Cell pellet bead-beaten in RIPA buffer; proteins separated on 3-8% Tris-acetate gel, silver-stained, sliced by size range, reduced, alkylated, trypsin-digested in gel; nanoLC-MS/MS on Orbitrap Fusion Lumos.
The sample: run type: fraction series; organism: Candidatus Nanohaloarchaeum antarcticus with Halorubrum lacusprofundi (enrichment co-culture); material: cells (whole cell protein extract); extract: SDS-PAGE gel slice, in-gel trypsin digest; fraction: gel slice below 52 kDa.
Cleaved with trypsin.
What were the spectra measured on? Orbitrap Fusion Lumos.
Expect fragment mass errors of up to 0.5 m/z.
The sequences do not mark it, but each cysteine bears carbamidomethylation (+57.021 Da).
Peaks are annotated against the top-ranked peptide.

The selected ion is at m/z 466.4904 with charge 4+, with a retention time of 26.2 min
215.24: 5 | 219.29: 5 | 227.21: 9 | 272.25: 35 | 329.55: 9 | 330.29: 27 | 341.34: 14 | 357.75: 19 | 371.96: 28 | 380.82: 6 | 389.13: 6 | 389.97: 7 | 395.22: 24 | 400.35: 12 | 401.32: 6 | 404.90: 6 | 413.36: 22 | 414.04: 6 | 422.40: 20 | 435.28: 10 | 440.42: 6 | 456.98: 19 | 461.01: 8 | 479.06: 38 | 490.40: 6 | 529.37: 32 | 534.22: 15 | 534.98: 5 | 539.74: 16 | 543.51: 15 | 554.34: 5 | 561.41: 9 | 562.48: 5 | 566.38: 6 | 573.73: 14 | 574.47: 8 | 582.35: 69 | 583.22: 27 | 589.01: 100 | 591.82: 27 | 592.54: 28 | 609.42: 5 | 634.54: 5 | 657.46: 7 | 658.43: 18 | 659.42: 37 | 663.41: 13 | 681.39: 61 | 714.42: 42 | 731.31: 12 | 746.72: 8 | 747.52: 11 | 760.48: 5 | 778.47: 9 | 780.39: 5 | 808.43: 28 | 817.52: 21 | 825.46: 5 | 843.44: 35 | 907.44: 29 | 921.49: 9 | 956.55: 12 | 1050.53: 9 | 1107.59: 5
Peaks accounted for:
y2 +PR 272.25
y4 +QE 529.37
y5 +K 657.46
y6 +G 714.42
y6(2+) 357.75
y7 +E 843.44
y7(2+) 422.40
y8 +I 956.55
y8(2+) 479.06
y9(2+) +E 543.51
y10(2+) +P 591.82
y10(3+) 395.22
y13(3+) +RYD 539.74
y14(3+) +F 589.01
b4 566.38
b5 +D 681.39
b5(2+) 341.34
b6 +P 778.47
b6(2+) 389.97
b7 +E 907.44
y7-H2O 825.46
y7-H2O(2+) 413.36
b5-H2O 663.41
b6-H2O 760.48
a2 219.29
Candidates, best first:
1) VFRYDPEIEGKQEPR	firm
Modified residues: none | Monoisotopic mass: 1861.9323 Da | Cleavages seen: 11 of 14 | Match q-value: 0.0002 | Observed mass: 1861.932 Da | Order not shown by the fragments: R3-Y4, Q12-E13, P14-R15